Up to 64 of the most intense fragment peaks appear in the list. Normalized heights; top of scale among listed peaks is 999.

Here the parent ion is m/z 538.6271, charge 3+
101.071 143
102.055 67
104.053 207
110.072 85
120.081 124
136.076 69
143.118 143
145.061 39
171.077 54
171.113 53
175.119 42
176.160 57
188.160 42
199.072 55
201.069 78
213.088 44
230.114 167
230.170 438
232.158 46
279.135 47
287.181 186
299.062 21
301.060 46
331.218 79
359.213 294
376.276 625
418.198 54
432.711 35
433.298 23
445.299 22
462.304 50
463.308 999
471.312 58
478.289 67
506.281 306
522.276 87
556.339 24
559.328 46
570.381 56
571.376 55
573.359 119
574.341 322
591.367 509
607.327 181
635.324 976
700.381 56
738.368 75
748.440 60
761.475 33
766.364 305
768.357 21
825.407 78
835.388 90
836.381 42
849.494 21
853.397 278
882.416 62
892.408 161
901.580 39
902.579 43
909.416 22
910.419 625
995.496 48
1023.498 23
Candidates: {"[TMT6plex]-EFEMSGLQSK[TMT6plex]": 0.99}
Modifications: a TMT 6/10/11-plex tag on the N-terminus and a TMT 6/10/11-plex tag on K10
Monoisotopic mass: 1612.8536 Da
Share of listed intensity explained: 82%
Bonds covered: 9 of 9
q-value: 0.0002
Source protein: Myosin-1 (MYH1, P12882)
Order taken from the database: none
Peak identities:
| m/z | ion |
|---|---|
| 101.071 | Imm-Q |
| 102.055 | Imm-E |
| 104.053 | Imm-M |
| 120.081 | Imm-F |
| 143.118 | GL-CO internal |
| 145.061 | SG internal |
| 171.113 | GL internal |
| 230.170 | tag ion |
| 232.158 | y2++ |
| 287.181 | y3-H2O++ |
| 331.218 | a1 |
| 359.213 | b1 |
| 376.276 | y1 |
| 445.299 | y2-H2O |
| 463.308 | y2 |
| 478.289 | a2 |
| 506.281 | b2 |
| 573.359 | y3-H2O |
| 574.341 | y3-NH3 |
| 591.367 | y3 |
| 607.327 | a3 |
| 635.324 | b3 |
| 738.368 | a4 |
| 761.475 | y5 |
| 766.364 | b4 |
| 825.407 | a5 |
| 835.388 | b5-H2O |
| 853.397 | b5 |
| 892.408 | b6-H2O |
| 910.419 | b6 |
| 1023.498 | b7 |

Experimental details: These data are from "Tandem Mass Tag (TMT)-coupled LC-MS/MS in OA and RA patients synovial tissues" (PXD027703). The sample material stems from Homo sapiens. Experimental condition: run type: fraction series; material: synovial tissue; mixed groups: rheumatoid arthritis pools and osteoarthritis pools; extract: high pH reversed-phase peptide fraction. Digested with trypsin. Mass spectrometer: Q Exactive. Fragmentation method: HCD.